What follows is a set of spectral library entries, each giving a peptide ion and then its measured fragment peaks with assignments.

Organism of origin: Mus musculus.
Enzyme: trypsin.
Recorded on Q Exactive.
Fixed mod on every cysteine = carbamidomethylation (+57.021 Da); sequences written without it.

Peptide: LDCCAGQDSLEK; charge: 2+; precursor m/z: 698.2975
101.072	3	Imm-Q
102.055	7	Imm-E
108.120	2	?
110.072	9	?
116.017	3	?
117.103	2	?
129.066	6	internal AG
129.102	31	y1-H2O+
130.086	20	y1-NH3+
133.033	3	?
133.043	100	Imm-C(cam)
133.060	20	?
136.075	8	?
139.050	11	?
147.076	2	?
147.113	26	y1+
157.133	2	?
159.076	3	?
161.038	7	?
167.269	2	?
173.128	3	?
175.119	3	?
178.065	42	?
183.113	19	?
185.055	2	?
185.092	2	?
186.087	4	internal GQ
195.076	3	?
201.106	2	?
201.124	33	a2+
204.080	10	internal CA-CO
211.107	2	b2-H2O+
212.067	2	?
213.032	3	?
216.098	2	?
223.263	2	?
228.134	9	?
229.118	27	b2+
230.059	10	?
232.074	9	internal CA
240.135	4	?
246.145	3	?
248.070	7	internal DC-CO
254.077	3	?
257.124	2	internal AGQ
258.145	24	y2-H2O+
259.038	2	?
276.065	15	internal DC
276.155	21	y2+
284.068	2	?
289.097	2	internal CAG
297.155	3	?
298.139	9	?
301.094	12	?
304.041	3	?
311.170	2	?
321.069	17	internal CC
327.073	2	?
345.087	14	?
349.151	2	?
353.111	2	?
361.152	4	a3+
367.161	6	?
370.134	2	?
388.156	2	?
389.148	19	b3+
389.240	13	y3+
392.105	10	internal CCA
406.175	3	?
416.123	3	?
424.147	2	?
426.200	2	?
432.521	3	?
436.094	7	internal DCC
445.189	2	internal DSLE
449.120	2	?
458.173	3	?
476.271	25	y4+
501.230	2	?
584.755	2	?
591.299	18	y5+
633.290	2	?
702.326	10	y6-NH3+
719.355	7	y6+
758.366	3	y7-H2O+
759.355	3	y7-NH3+
776.378	55	y7+
847.414	48	y8+
868.485	3	?
965.538	7	?
990.412	2	y9-NH3+
1007.448	25	y9+
1010.495	2	?
1026.811	2	?
1144.135	2	?
1167.479	11	y10+
1282.488	7	y11+
1283.516	3	?
1297.021	2	?
1340.790	2	?
Confidence: confident

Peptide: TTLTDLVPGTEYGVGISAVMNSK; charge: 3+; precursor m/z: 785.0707
101.071	13	?
102.055	10	Imm-E
110.072	7	?
119.049	8	?
120.081	28	?
129.102	32	y1-H2O+
130.086	17	y1-NH3+
131.081	4	internal GT-CO
136.076	100	Imm-Y
143.118	24	internal GI-CO
147.113	20	y1+
155.081	22	internal PG
155.117	4	?
157.097	10	internal GV
159.076	8	internal GT
171.112	11	internal GI
173.128	9	internal IS-CO
175.108	13	a2+
175.121	4	?
183.113	4	internal IS-H2O
185.092	20	b2-H2O+
185.165	9	internal LV-CO
187.144	9	internal TL-CO
197.128	8	internal VP
200.139	28	?
201.123	17	internal IS
203.103	15	b2+
212.103	4	?
213.087	4	internal TE-H2O
213.160	4	internal LV
215.139	15	internal TL
217.082	12	internal TD
227.175	8	?
228.134	14	?
229.118	5	internal DL
231.098	5	internal TE
234.145	24	y2+
238.119	17	internal PGT-H2O
240.133	8	internal GIS-H2O
242.150	7	?
246.090	4	internal MN
249.160	4	?
256.129	14	internal PGT
258.144	14	internal GIS
270.109	7	?
277.155	4	?
283.141	11	?
295.139	4	?
298.177	19	b3-H2O+
301.151	4	?
311.170	7	?
312.155	8	internal LTD-H2O
313.149	8	?
329.181	5	internal GISA
330.167	25	internal LTD
331.160	16	y3-NH3+
339.165	8	?
341.219	4	?
348.188	31	y3+
350.134	4	internal EYG
357.177	11	?
367.161	23	?
385.170	31	internal PGTE
399.226	4	b4-H2O+
413.202	4	?
428.250	10	?
429.231	4	internal TDLV
431.213	4	internal TLTD
432.319	5	?
443.250	5	internal LTDL
462.203	12	y4-NH3+
479.228	40	y4+
496.240	10	?
498.270	4	?
514.250	14	b5-H2O+
520.238	9	?
526.288	4	?
532.261	5	b5+
542.319	4	?
548.239	4	?
578.298	27	y5+
587.244	11	?
605.255	13	internal PGTEYG
609.319	9	?
627.335	15	b6-H2O+
645.344	13	b6+
649.334	18	y6+
676.328	12	?
704.322	5	?
708.389	5	?
726.397	12	b7-H2O+
736.366	42	y7+
744.413	4	b7+
761.339	8	?
762.355	4	?
839.461	4	?
849.446	9	y8+
906.471	40	y9+
1005.536	4	y10+
1062.554	13	y11+
Confidence: confident